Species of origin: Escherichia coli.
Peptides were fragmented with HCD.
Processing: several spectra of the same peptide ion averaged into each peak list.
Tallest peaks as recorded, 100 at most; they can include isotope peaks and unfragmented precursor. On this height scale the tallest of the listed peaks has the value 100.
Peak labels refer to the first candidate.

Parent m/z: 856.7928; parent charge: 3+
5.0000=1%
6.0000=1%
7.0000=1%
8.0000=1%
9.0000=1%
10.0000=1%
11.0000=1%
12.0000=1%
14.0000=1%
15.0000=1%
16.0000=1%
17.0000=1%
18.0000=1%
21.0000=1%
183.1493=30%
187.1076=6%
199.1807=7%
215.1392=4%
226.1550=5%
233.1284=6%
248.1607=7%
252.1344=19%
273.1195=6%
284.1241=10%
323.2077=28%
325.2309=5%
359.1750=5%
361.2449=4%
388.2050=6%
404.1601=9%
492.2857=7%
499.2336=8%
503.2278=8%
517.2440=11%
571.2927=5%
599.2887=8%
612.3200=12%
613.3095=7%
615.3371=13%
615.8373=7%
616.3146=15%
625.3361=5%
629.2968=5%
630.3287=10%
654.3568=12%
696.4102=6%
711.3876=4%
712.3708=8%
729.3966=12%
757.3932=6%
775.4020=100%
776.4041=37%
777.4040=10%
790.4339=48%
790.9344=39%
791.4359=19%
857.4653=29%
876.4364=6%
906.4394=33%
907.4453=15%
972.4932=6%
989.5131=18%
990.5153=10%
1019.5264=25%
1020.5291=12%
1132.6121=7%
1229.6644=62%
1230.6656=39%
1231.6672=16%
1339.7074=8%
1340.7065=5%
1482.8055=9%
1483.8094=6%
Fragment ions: 187.1076: b(2), 215.1392: internal LT, 248.1607: y(2), 252.1344: internal PPG, 273.1195: internal SAN, 284.1241: internal PGE, 359.1750: internal NMI, 361.2449: y(3), 388.2050: y(7)++, 404.1601: internal SANM, 492.2857: y(4), 503.2278: b(5), 599.2887: b(6)-NH3, 615.3371: y(11)++, 615.8373: y(11)++ M+1, 616.3146: b(6), 629.2968: internal PGEMLT, 711.3876: b(7)-H2O, 712.3708: b(7)-NH3, 729.3966: b(7), 757.3932: y(7)-H2O, 775.4020: y(7), 776.4041: y(7) M+1, 777.4040: y(7) M+2, 790.4339: y(15)++, 790.9344: y(15)++ M+1, 791.4359: y(15)++ M+2, 906.4394: y(8), 907.4453: y(8) M+1, 972.4932: b(9)-NH3, 989.5131: b(9), 990.5153: b(9) M+1, 1019.5264: y(9), 1020.5291: y(9) M+1, 1132.6121: y(10), 1229.6644: y(11), 1230.6656: y(11) M+1, 1231.6672: y(11) M+2, 1339.7074: b(13), 1340.7065: b(13) M+1, 1482.8055: y(14), 1483.8094: y(14) M+1
Top candidate: VSANMILPYPPGVPLLMPGEMLTK
Reliability: very strong, 99%
Other contenders: -
Chemical formula: C118H194N26O31S3
Source protein: Constitutive lysine decarboxylase (ldcC, P52095)
Protein positions: 644-667
Stretches of unproven order: V1-S2, A3-M5, P8-Y9, P11-V13, P18-E20, T23-K24